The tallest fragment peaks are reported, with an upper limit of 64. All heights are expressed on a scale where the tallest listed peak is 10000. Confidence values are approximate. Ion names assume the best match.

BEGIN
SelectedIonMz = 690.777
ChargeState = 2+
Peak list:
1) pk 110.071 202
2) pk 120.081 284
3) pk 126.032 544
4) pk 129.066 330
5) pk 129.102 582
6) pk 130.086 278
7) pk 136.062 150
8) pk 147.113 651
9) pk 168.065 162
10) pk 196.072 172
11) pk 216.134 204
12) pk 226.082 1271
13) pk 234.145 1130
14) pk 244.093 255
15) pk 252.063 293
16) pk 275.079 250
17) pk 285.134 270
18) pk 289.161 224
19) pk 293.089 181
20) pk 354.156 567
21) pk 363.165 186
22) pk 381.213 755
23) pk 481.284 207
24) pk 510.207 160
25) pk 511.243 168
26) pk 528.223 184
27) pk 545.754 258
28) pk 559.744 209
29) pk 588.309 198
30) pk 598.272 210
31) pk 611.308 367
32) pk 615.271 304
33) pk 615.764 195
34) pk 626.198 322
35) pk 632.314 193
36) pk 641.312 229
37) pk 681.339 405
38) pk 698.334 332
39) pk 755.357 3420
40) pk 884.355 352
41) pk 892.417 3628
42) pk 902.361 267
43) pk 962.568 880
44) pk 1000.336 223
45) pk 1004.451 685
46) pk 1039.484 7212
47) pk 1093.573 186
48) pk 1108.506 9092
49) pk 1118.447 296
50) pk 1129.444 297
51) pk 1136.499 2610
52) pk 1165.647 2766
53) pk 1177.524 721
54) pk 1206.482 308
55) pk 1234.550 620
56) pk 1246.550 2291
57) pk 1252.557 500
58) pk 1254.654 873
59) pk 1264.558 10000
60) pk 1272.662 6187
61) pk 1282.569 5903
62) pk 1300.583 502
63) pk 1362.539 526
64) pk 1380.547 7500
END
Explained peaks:
ion	m/z
y1	147.113
y2	234.145
y3	381.213
y5	611.308
y6	698.334
y7	755.357
y8	892.417
y9	1039.484
y10	1206.482
b5	626.198
b9	1000.336
y1-18	129.102
y1-17	130.086
y2-18	216.134
y9-18(2+)	511.243
y10-98	1108.506
y11-98(2+)	598.272
b3-98	244.093
b5-98	528.223
b9-98	902.361
parent	1380.547
imm(H)	110.071
imm(F)	120.081
Top hit: SSS[Phospho]FHGSTEFSK
Conf.: 90%
Next best: SS[Phospho]SFHGSTEFSK (prob. 5%)
The peaks do not settle the modification site.
Modified residues: phosphorylation on S3
Chemical formula: C56H82N15O24P
Explained intensity: 47%
Bonds covered: 9 of 11
Organism: Exaiptasia diaphana

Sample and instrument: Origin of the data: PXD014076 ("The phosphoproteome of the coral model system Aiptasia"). The biological source of the sample is Exaiptasia diaphana. The sample: material: whole anemones; extract: TiO2 phosphopeptide enrichment after high pH fractionation. The peptides come from proteins digested with trypsin. These are deconvoluted peaks, so an ion of higher charge, the precursor included, can appear at its 1+ m/z.